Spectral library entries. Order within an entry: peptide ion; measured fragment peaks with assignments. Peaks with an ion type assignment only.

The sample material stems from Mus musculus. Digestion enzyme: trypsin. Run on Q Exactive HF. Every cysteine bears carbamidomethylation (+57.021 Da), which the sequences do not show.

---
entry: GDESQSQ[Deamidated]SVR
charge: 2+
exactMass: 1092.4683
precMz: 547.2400
ions:
  102.055: 27  # imm(E)
  145.060: 31  # a2
  173.055: 70  # b2
  175.119: 55  # y1
  361.221: 18  # y3
  490.263: 18  # y4
  577.293: 100  # y5
  705.350: 67  # y6
  792.382: 63  # y7
Chance of being right: 98%

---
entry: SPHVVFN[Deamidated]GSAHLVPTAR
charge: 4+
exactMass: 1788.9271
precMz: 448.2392
ions:
  110.072: 25  # imm(H)
  120.081: 100  # imm(F)
  175.119: 8  # y1
  209.103: 3  # int. AH
  209.139: 6  # int. HV-CO
  222.632: 4  # y4^2
  235.119: 9  # int. PH
  237.134: 16  # int. HV
  246.155: 1  # y2
  251.150: 3  # int. HL
  263.102: 2  # int. FN[Deamidated]
  304.140: 8  # b3-H2O
  322.151: 14  # b3
  322.185: 1  # int. AHL
  334.186: 2  # int. PHV
  336.202: 8  # int. HVV
  347.203: 4  # y3
  353.156: 3  # int. GSAH
  393.222: 5  # a4
  397.238: 8  # y7^2
  403.208: 3  # b4-H2O
  421.219: 21  # b4
  426.244: 1  # y4-H2O
  427.230: 3  # y4-NH3
  432.756: 4  # y8^2
  444.256: 44  # y4
  476.271: 3  # y9^2
  492.292: 3  # a5
  495.776: 4  # y10-H2O^2
  502.277: 5  # b5-H2O
  504.783: 16  # y10^2
  520.288: 21  # b5
  543.324: 21  # y5
  553.292: 5  # y11-H2O^2
  553.786: 5  # y11-NH3^2
  562.296: 33  # y11^2
  626.823: 1  # y12-H2O^2
  635.831: 6  # y12^2
  656.408: 22  # y6
  793.467: 7  # y7
Chance of being right: 99%

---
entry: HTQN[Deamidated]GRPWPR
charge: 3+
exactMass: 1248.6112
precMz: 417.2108
ions:
  110.072: 100  # imm(H)
  112.087: 5  # imm(R-NH3)
  158.092: 4  # y1-NH3
  175.119: 50  # y1
  211.119: 3  # a2
  214.130: 2  # int. GR
  230.113: 3  # int. TQ
  239.114: 11  # b2
  255.145: 5  # y2-NH3
  272.172: 6  # y2
  278.156: 6  # y4^2
  339.160: 3  # b6-H2O^2
  384.717: 63  # y6^2
  411.207: 32  # prec-H2O^3
  442.230: 14  # y7^2
  464.188: 5  # b4-H2O
  482.200: 5  # b4
  497.746: 4  # y8-NH3^2
  506.259: 16  # y8^2
  555.304: 19  # y4
  556.784: 34  # y9^2
  866.428: 3  # y7-NH3
Chance of being right: 99%

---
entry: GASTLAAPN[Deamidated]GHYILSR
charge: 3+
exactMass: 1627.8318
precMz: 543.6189
ions:
  101.071: 10  # a2
  110.071: 25  # imm(H)
  115.087: 8  # int. AA-CO
  129.066: 18  # b2
  136.076: 25  # imm(Y)
  143.081: 18  # int. AA
  173.128: 6  # int. LS-CO
  175.119: 37  # y1
  185.128: 7  # int. LA
  201.123: 23  # int. LS
  215.139: 22  # int. TL
  216.098: 8  # b3
  423.234: 8  # y7^2
  480.747: 28  # y8^2
  520.269: 7  # y9-H2O^2
  529.274: 100  # y9^2
  564.793: 18  # y10^2
  651.380: 17  # y5
  845.463: 6  # y7
  960.482: 18  # y8
  1057.538: 9  # y9
Chance of being right: 99%

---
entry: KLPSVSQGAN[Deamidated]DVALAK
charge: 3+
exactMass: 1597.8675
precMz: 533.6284
ions:
  101.071: 27  # imm(Q)
  129.066: 11  # int. GA
  129.102: 100  # y1-H2O
  130.086: 8  # y1-NH3
  147.113: 25  # y1
  216.098: 8  # int. SQ
  218.149: 19  # y2
  284.160: 12  # int. PSV
  331.234: 12  # y3
  371.193: 23  # int. PSVS
  401.165: 10  # int. AN[Deamidated]DV
  402.270: 23  # y4
  425.740: 7  # b9-H2O^2
  426.269: 9  # b4
  485.252: 9  # y10-H2O^2
  497.343: 8  # a5
  501.338: 26  # y5
  508.312: 10  # b5-NH3
  525.342: 21  # b5
  594.362: 9  # b6-H2O
  612.373: 8  # b6
  616.365: 25  # y6
  731.394: 68  # y7
  797.450: 12  # b8
  802.427: 12  # y8
  859.451: 62  # y9
Chance of being right: 99%